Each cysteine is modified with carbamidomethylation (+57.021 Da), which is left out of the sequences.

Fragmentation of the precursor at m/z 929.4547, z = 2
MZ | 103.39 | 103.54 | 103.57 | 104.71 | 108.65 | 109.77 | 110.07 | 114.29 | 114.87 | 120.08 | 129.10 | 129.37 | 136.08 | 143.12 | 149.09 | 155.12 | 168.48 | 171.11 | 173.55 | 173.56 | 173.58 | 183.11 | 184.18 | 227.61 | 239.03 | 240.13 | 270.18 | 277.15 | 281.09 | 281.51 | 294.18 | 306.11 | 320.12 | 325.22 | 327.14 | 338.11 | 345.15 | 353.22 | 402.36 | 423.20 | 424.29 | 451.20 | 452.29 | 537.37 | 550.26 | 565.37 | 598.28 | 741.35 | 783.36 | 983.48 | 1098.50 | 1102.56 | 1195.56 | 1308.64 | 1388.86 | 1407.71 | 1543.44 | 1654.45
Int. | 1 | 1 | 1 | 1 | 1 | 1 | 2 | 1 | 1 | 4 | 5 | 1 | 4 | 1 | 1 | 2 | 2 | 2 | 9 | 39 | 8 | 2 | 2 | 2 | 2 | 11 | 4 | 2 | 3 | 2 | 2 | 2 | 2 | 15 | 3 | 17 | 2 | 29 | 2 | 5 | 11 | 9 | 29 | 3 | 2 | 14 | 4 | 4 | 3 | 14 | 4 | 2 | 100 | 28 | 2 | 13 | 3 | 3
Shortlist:
* S[+79.9663]IGLVIPDLENTSYTR (confidence 99%)
Mods: phosphorylation on S1; Elemental formula: C78H129N20O30P; Calculated mass: 1856.8921 Da; Precursor error: +1.5 ppm; Bonds covered: 8 of 15; Measured neutral mass: 1856.895 Da; Order taken from the database: S1-I2, L9-E10, N11-R16
Annotation: [(1195.56, "y10"), (353.22, "b4-98"), (452.29, "b5-98"), (1308.64, "y11"), (338.11, "b3"), (983.48, "y8"), (565.37, "b6-98"), (1407.71, "y12"), (240.13, "b3-98"), (451.20, "b4"), (423.20, "a4"), (741.35, "y6"), (1098.50, "y9"), (136.08, "Imm-Y"), (598.28, "y10^2+"), (270.18, "internal-GLV"), (281.09, "b2"), (550.26, "b5"), (183.11, "b2-98"), (171.11, "internal-IG"), (143.12, "internal-IG-28")]

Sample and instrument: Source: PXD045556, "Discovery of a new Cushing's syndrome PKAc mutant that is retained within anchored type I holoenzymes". Species listed for the study: Escherichia coli and Homo sapiens.